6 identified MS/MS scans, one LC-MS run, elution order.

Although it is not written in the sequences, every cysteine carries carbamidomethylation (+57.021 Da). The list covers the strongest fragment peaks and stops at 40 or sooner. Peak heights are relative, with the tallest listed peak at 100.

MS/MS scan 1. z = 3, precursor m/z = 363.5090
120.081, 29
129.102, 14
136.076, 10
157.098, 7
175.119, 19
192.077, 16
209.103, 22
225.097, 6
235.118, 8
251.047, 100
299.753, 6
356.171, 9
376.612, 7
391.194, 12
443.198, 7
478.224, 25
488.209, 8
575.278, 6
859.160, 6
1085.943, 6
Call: AHFSAPSSER
Certainty: 99%
Alternatives: none found
Modified residues: none
Order not shown by the fragments: A1-H2, S4-A5, S8-E9
Ions assigned:
175.12 y1+
391.19 y3+
478.22 y4+
575.28 y5+
209.10 b2+
356.17 b3+
120.08 imm F

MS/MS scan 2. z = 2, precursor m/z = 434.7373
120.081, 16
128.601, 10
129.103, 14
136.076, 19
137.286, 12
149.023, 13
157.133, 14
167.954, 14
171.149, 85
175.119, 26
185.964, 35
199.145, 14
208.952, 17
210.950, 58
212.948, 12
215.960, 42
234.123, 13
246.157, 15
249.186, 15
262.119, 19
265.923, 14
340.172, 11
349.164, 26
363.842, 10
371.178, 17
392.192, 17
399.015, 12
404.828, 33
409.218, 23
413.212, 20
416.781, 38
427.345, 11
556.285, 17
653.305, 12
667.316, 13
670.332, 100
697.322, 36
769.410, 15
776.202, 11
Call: VVNFYAR
Certainty: 99%
Alternatives: none found
Modified residues: none
Order not shown by the fragments: none
Ions assigned:
175.12 y1+
246.16 y2+
409.22 y3+
556.29 y4+
670.33 y5+
769.41 y6+
199.15 b2+
392.19 y3-NH3+
653.31 y5-NH3+
171.15 a2+
120.08 imm F
136.08 imm Y

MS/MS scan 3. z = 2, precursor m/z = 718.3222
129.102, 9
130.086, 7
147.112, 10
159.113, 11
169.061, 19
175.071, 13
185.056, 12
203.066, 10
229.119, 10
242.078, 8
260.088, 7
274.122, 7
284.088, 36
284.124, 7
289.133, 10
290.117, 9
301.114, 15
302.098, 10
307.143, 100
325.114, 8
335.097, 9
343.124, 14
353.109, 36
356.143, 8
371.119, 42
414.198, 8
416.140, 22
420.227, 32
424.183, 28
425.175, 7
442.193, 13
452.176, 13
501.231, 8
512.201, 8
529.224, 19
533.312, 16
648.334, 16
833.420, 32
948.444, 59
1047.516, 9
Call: EGDSVDGQDLICK
Certainty: 99%
Alternatives: none found
Modified residues: only the fixed ones
Order not shown by the fragments: E1-D3, G7-Q8
Ions assigned:
147.11 y1+
307.14 y2+
420.23 y3+
533.31 y4+
648.33 y5+
833.42 y7+
948.44 y8+
1047.52 y9+
302.10 b3+
129.10 y1-H2O+
130.09 y1-NH3+
289.13 y2-H2O+
290.12 y2-NH3+
169.06 b2-H2O+
284.09 b3-H2O+
371.12 b4-H2O+
175.07 internal DS-CO
185.06 internal DS-H2O
203.07 internal DS
229.12 internal DL
242.08 internal GDS-H2O
260.09 internal GDS
274.12 internal IC
301.11 internal DGQ
414.20 internal GQDL
416.14 internal DGQD

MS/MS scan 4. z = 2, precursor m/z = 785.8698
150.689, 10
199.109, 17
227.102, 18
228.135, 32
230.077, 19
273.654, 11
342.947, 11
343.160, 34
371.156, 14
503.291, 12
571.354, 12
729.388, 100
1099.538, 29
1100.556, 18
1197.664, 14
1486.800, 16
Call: INDEPTGDPESLAGR
Certainty: 90%
Alternatives: none found
Modified residues: none
Order not shown by the fragments: I1-N2, P5-D8, P9-E10, S11-R15
Ions assigned:
503.29 y5+
729.39 y7+
1099.54 y11+
228.14 b2+
343.16 b3+
199.11 internal PT
227.10 internal EP
230.08 internal ND
371.16 internal PTGD

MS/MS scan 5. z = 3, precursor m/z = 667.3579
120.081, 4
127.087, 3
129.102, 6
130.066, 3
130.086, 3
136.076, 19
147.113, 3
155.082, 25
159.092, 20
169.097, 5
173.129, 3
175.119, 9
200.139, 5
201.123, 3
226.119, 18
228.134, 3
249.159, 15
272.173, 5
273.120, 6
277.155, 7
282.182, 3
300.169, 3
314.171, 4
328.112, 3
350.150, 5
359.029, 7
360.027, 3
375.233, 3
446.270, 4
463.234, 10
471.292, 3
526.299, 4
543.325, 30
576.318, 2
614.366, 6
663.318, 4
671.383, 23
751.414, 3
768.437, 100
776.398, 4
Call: IYWLEAATGNIPGAPALSR
Certainty: 99%
Alternatives: none found
Modified residues: none
Order not shown by the fragments: I1-Y2, E5-A6, A7-I11, L17-S18
Ions assigned:
175.12 y1+
375.23 y3+
446.27 y4+
543.33 y5+
614.37 y6+
671.38 y7+
768.44 y8+
277.16 b2+
463.23 b3+
576.32 b4+
776.40 b6+
526.30 y5-NH3+
751.41 y8-NH3+
249.16 a2+
127.09 internal PG-CO
155.08 internal PG
169.10 internal AP
173.13 internal LS-CO
200.14 internal NI-CO
201.12 internal LS
226.12 internal PGA
228.13 internal NI
272.17 internal WL-CO
273.12 internal TGN
282.18 internal PAL
300.17 internal WL
314.17 internal LEA
350.15 internal YW
136.08 imm Y
159.09 imm W

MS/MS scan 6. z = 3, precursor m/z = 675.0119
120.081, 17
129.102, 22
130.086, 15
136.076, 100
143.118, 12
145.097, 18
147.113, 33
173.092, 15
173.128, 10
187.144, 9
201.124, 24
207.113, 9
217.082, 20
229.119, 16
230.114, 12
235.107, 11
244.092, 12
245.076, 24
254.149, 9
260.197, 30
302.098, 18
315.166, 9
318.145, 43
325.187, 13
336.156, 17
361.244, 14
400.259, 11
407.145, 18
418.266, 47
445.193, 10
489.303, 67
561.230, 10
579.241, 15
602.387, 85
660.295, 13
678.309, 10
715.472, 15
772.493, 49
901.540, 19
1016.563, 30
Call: ATYAGDVTDIDEGILAGTLK
Certainty: 99%
Alternatives: none found
Modified residues: none
Order not shown by the fragments: A1-T2, A4-D6, T8-I10
Ions assigned:
147.11 y1+
260.20 y2+
361.24 y3+
418.27 y4+
489.30 y5+
602.39 y6+
715.47 y7+
772.49 y8+
901.54 y9+
1016.56 y10+
173.09 b2+
336.16 b3+
579.24 b6+
678.31 b7+
129.10 y1-H2O+
130.09 y1-NH3+
400.26 y4-H2O+
201.12 y4-NH3++
318.15 b3-H2O+
561.23 b6-H2O+
660.30 b7-H2O+
145.10 a2+
207.11 internal YA-CO
217.08 internal TD
229.12 internal DI
230.11 internal AGT
235.11 internal YA
244.09 internal AGD
245.08 internal DE
302.10 internal DEG
445.19 internal TDID
136.08 imm Y

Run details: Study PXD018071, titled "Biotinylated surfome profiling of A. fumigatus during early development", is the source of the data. The material is from Aspergillus fumigatus CEA10. Surface proteins of Aspergillus fumigatus were labelled with Sulfo-NHS-LC-Biotin at several developmental stages (dormant conidia, swollen conidia, germlings, hyphae). Biotinylated samples were compared with non-biotinylated controls, and PBS and SDS extracts were analysed separately. The sample: strain: CEA10; extract: SDS buffer extract. The digesting enzyme was trypsin. Tandem mass spectra were obtained on Q Exactive HF.